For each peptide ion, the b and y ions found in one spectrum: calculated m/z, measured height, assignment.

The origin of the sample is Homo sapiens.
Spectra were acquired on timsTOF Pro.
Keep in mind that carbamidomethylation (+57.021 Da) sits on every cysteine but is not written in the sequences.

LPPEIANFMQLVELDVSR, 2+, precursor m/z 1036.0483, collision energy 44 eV
361.219 / 1000 = y3+
437.239 / 482 = b4+
589.330 / 776 = y5+
718.373 / 247 = y6+
735.404 / 824 = b7+
817.441 / 529 = y7+
882.472 / 835 = b8+
1013.512 / 965 = b9+
1141.571 / 800 = b10+
1189.625 / 506 = y10+
1595.850 / 729 = b14+

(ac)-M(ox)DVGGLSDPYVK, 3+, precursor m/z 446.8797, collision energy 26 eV
354.682 / 387 = y6++
409.245 / 371 = y3+
411.224 / 633 = y7++
439.735 / 1000 = y8++
506.297 / 363 = y4+
518.192 / 449 = b5+
631.276 / 215 = b6+
708.356 / 617 = y6+
821.440 / 352 = y7+
878.462 / 270 = y8+

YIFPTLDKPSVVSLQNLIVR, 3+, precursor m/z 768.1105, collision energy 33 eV
277.155 / 410 = b2+
387.271 / 640 = y3+
424.223 / 935 = b3+
428.274 / 1000 = y7++
500.355 / 489 = y4+
521.276 / 532 = b4+
614.398 / 842 = y5+
724.395 / 849 = b13++
726.948 / 942 = y13++
735.408 / 410 = b6+
742.457 / 324 = y6+
784.462 / 777 = y14++
841.004 / 223 = y15++
855.541 / 259 = y7+
891.528 / 554 = y16++
940.054 / 798 = y17++
942.573 / 460 = y8+
958.530 / 842 = b17++
1013.588 / 662 = y18++
1015.072 / 741 = b18++
1041.641 / 439 = y9+
1261.683 / 281 = b11+
1324.795 / 604 = y12+

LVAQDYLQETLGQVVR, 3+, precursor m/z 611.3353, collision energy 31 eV
274.187 / 704 = y2+
373.256 / 689 = y3+
386.737 / 726 = y7++
501.314 / 548 = y4+
527.282 / 504 = b5+
558.336 / 1000 = y5+
671.420 / 963 = y6+
690.346 / 193 = b6+
772.468 / 622 = y7+
803.430 / 393 = b7+
901.510 / 570 = y8+
931.488 / 563 = b8+
1029.569 / 504 = y9+

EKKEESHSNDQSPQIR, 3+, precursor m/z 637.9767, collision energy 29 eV
513.314 / 602 = y4+
600.346 / 500 = y5+
634.803 / 627 = y11++
700.308 / 712 = b12++
728.405 / 288 = y6+
763.845 / 1000 = y13++
827.893 / 466 = y14++
957.475 / 271 = y8+
1044.507 / 704 = y9+

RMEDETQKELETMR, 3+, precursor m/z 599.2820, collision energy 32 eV
288.149 / 187 = b2+
381.658 / 631 = b6++
407.207 / 440 = y3+
417.191 / 316 = b3+
453.739 / 593 = y7++
517.769 / 488 = y8++
532.218 / 440 = b4+
536.250 / 321 = y4+
574.256 / 407 = b9++
630.798 / 617 = b10++
632.814 / 636 = y10++
649.334 / 627 = y5+
661.261 / 928 = b5+
690.327 / 383 = y11++
695.319 / 254 = b11++
762.309 / 488 = b6+
778.376 / 1000 = y6+
890.367 / 302 = b7+
906.471 / 282 = y7+
1018.462 / 411 = b8+
1034.530 / 172 = y8+

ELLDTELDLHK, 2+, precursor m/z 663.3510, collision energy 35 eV
243.134 / 515 = b2+
284.172 / 623 = y2+
397.256 / 369 = y3+
471.245 / 349 = b4+
512.283 / 237 = y4+
754.409 / 440 = y6+
855.457 / 328 = y7+
970.484 / 1000 = y8+
1042.530 / 328 = b9+
1083.568 / 407 = y9+

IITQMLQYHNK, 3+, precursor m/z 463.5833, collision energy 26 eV
261.156 / 1000 = y2+
398.215 / 948 = y3+
581.787 / 565 = y9++
802.421 / 504 = y6+
933.461 / 835 = y7+
1061.520 / 557 = y8+
1162.567 / 922 = y9+

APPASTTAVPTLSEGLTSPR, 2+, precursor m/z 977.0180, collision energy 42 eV
337.187 / 209 = b4+
525.267 / 487 = b6+
626.314 / 1000 = b7+
630.357 / 356 = y6+
697.352 / 809 = b8+
759.400 / 252 = y7+
796.420 / 982 = b9+
893.473 / 783 = b10+
959.516 / 452 = y9+
1157.616 / 356 = y11+
1256.684 / 705 = y12+
1428.769 / 826 = y14+